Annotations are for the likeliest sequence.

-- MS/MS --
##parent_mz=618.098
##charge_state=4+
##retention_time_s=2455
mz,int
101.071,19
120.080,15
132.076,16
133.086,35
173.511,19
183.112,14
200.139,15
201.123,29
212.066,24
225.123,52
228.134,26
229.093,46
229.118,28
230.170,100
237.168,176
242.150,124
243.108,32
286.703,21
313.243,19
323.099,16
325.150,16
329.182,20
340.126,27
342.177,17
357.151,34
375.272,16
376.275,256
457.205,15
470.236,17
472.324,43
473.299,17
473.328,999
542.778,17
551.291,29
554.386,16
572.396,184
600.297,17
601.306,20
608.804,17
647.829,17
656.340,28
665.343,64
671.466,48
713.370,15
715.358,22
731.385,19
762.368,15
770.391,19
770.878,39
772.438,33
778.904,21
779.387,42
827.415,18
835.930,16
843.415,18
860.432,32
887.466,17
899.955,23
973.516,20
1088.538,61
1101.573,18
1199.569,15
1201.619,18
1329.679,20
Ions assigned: y_1 +K[+229.1629] = 376.275, y_2 +P = 473.328, y_2^2+ = 237.168, y_3 +V = 572.396, y_3^2+ = 286.703, y_4 +V = 671.466, b_2 +IQ = 242.150, b_3 +S = 329.182, b_8 = 1101.573, b_8^2+ = 551.291, b_10 +LD = 1329.679, b_10^2+ = 665.343, b_12^2+ +IN = 778.904, b_13^2+ +N = 835.930, b_14^2+ +Q = 899.955, y_3-18 = 554.386, b_2-17 = 225.123, b_8-17^2+ = 542.778, b_10-18^2+ = 656.340, b_11-17^2+ = 713.370, b_12-17^2+ = 770.391, b_13-17^2+ = 827.415, internal IN-28 = 200.139, internal LD-28 = 201.123, internal IN = 228.134, internal NN = 229.093, internal LD = 229.118, internal NQ = 243.108, internal INN = 342.177, internal NNQ = 357.151, internal DINN = 457.205, internal INNQ = 470.236, immonium Q = 101.071, tag ion = 230.170
Interpretation: IQSNDGK[+229.1629]ELDINNQVVPK[+229.1629]
ID confidence: very high
Next best: nothing close
Modifications: a TMT 6/10/11-plex tag on K7 and a TMT 6/10/11-plex tag on K18
Chemical formula: C101[13C]8H183N27[15N]2O35
Bonds covered: 10 of 17
Organism: Homo sapiens

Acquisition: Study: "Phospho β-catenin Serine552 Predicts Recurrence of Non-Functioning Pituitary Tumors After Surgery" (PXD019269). The biological source of the sample is Homo sapiens. Experimental condition: material: pituitary tumour tissue; clinical group: non-functioning pituitary tumour; extract: TiO2 phosphopeptide enrichment; tmt channels: non-invasive/non-recurrent (126), invasive (127, 129), recurrent (130); fraction: bRPLC fraction 2. Cleavage enzyme: trypsin. Instrument used: LTQ Orbitrap. Fragmentation used: HCD.